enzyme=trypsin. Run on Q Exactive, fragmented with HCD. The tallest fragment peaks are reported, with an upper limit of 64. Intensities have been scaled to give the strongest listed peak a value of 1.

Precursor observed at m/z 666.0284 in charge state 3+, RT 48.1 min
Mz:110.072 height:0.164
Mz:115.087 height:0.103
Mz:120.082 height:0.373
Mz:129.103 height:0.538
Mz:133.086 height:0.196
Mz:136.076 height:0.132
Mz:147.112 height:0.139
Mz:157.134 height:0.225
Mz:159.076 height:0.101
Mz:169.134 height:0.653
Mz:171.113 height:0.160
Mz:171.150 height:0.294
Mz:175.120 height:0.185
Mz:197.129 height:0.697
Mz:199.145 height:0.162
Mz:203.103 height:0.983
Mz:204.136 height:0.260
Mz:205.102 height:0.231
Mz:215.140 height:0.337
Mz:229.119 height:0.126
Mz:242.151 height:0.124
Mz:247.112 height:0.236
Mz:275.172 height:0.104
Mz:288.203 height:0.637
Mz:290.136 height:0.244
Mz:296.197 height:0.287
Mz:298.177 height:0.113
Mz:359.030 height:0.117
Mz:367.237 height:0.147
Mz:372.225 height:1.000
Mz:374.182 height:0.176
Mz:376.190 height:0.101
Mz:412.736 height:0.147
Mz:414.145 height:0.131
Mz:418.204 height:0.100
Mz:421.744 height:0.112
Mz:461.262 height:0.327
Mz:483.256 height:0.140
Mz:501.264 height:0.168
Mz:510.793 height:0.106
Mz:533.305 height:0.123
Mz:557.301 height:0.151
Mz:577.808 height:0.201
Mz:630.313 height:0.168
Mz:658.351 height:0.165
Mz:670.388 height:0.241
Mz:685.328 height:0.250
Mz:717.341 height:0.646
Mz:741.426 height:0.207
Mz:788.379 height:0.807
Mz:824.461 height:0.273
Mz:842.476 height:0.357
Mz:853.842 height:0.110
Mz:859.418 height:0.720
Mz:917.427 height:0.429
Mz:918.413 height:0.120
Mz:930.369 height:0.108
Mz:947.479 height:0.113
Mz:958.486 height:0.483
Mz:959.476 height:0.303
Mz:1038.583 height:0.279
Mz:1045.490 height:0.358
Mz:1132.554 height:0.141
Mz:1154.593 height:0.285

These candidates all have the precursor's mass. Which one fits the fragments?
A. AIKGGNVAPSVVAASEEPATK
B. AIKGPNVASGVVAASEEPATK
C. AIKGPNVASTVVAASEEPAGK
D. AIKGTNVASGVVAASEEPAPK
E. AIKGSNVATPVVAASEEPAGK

Chosen: E (AIKGSNVATPVVAASEEPAGK). Looking at matched b and y ions, we get 1 for A, 1 for B, 11 for C, 5 for D and 17 for E.

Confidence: 0.99
Assignments: 372.23 y4+ | 788.38 y8+ | 859.42 y9+ | 197.13 int PV | 169.13 int PV-CO | 717.34 y7+ | 129.10 y1-H2O+ | 958.49 y10+ | 842.48 b9+ | 461.26 b10-H2O++ | 171.15 int VV-CO | 296.20 b3-NH3+ | 1154.59 y12+ | 1038.58 b11+ | 824.46 b9-H2O+ | 204.14 y2+ | 670.39 b7+ | 157.13 a2+ | 741.43 b8+ | 577.81 y12++ | 501.26 y5+ | 630.31 y6+ | 199.15 int VV | 171.11 int VA | 367.24 int PVVA | 412.74 b9-H2O++ | 483.26 y5-H2O+ | 147.11 y1+ | 242.15 int VAA | 298.18 int TPV | 421.74 b9++ | 510.79 b11-H2O++ | 275.17 y3+ | 159.08 int AS